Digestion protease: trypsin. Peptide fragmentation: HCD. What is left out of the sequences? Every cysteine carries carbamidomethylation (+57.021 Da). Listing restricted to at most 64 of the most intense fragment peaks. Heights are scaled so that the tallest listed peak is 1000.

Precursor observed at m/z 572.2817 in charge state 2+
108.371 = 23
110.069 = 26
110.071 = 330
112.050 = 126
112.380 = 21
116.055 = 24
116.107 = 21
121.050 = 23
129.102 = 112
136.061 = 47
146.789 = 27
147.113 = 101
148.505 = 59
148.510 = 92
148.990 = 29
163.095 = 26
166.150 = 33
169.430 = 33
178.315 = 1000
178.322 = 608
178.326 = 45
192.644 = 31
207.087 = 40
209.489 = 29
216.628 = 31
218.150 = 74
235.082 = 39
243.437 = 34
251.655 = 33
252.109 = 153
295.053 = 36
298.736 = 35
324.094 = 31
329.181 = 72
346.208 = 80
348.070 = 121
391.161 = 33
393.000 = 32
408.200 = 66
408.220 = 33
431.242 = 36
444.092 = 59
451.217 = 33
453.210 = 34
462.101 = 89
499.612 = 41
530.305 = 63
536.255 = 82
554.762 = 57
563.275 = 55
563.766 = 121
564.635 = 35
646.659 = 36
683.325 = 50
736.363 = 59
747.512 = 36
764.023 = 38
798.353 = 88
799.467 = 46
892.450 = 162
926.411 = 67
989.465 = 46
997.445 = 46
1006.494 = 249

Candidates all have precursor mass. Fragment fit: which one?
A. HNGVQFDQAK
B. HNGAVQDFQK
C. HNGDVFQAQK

Candidate A: HNGVQFDQAK.

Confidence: almost certain, 99%
Fragment assignments:
- 110.071: immonium H
- 1006.494: y9
- 892.450: y8
- 252.109: b2
- 563.766: parent-17^2
- 129.102: y1-18
- 147.113: y1
- 798.353: b7
- 536.255: b5
- 346.208: y3
- 218.150: y2
- 329.181: y3-17
- 926.411: b8
- 408.200: b4
- 736.363: y6
- 563.275: parent-18^2
- 683.325: b6
- 989.465: y9-17
- 997.445: b9
- 235.082: b2-17
- 391.161: int. QFD